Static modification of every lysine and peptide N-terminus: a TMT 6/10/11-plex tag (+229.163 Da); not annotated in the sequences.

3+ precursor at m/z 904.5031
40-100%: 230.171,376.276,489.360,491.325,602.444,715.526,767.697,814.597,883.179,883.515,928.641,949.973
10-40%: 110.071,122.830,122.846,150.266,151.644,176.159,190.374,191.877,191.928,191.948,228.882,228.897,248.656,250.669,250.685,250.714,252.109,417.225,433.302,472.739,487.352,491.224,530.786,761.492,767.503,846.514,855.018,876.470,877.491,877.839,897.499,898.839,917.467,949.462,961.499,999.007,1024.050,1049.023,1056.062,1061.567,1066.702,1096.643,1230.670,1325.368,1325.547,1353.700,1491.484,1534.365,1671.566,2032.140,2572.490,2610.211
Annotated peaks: 376.276 y1 +K, 489.360 y2 +I, 602.444 y3 +L, 715.526 y4 +L, 814.597 y5 +V, 928.641 y6 +N, 961.499 b6, 1230.670 b9 +VVA, 949.462 b15++, 999.007 b16++ +V, 897.499 b6-CH4SO, 883.179 p-CH4SO+++, 898.839 p-NH3+++, 110.071 immonium H, 230.171 intact tag, 883.515 p-CH4SO+++ 13C, 949.973 b15++ 13C
Top hit: TM(ox)QNLQVVAADTEHNVLLIK
Assignment confidence: probable, 90%
PTMs: oxidation on M2
Elemental formula: C113[13C]8H205N29[15N]2O36S
Theoretical neutral mass: 2710.5093 Da
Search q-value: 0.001
From protein: Large ribosomal subunit protein uL3 (rplC, A0AAX0K0T1)
Location: 170-189
Organism: Lacticaseibacillus rhamnosus

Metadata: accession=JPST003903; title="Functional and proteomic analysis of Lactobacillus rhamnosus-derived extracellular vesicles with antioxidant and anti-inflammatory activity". Source organism: Lacticaseibacillus rhamnosus. Conditions of this sample: strain: BS-Pro-8 (KCTC 15876BP); material: bacterial vesicles (extracellular vesicles and cell-derived vesicles, pooled); method: TMT 6-plex, nano-LC C18, Orbitrap Exploris 480; tmt channels: extracellular vesicles and cell-derived vesicles. The protease here was trypsin. Acquired with HCD fragmentation.